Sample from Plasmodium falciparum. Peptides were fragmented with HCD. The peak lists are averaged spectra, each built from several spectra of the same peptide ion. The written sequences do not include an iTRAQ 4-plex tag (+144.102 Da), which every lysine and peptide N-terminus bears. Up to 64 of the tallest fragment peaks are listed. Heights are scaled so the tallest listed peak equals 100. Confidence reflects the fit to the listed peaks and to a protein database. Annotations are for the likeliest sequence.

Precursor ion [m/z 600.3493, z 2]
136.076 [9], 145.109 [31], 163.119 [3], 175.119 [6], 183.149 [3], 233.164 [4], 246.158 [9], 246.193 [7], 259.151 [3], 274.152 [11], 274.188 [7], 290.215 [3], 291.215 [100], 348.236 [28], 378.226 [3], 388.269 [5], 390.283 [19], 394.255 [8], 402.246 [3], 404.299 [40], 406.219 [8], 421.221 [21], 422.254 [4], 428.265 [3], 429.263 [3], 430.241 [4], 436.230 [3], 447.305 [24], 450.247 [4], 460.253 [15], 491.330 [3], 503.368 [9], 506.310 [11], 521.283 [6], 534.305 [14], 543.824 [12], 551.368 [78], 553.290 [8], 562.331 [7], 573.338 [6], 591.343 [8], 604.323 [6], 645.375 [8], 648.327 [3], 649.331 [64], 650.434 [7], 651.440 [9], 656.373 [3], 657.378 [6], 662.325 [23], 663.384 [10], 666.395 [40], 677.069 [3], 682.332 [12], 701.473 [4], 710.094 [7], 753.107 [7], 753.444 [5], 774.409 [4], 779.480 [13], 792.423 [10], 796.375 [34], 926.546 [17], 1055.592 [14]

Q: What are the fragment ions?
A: 291.22 = y_1 +K; 404.30 = y_2 +I; 551.37 = y_3 +F; 666.40 = y_4 +D; 779.48 = y_5 +I; 926.55 = y_6 +F; 274.15 = b_1 +E; 421.22 = b_2 +F; 534.31 = b_3 +I; 649.33 = b_4 +D; 274.19 = y_1-NH3; 246.16 = a_1; 506.31 = a_3; 591.34 = prec-H2O++; 145.11 = tag ion

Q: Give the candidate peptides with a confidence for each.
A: EFIDFIK
Reliability: very high
Not ruled out: n/a

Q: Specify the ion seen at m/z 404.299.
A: The ion y_2 gives the peak at m/z 404.299; it corresponds to the last 2 residues (IK), charge 1+.

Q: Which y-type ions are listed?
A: y1, y2, y3, y4, y5 and y6.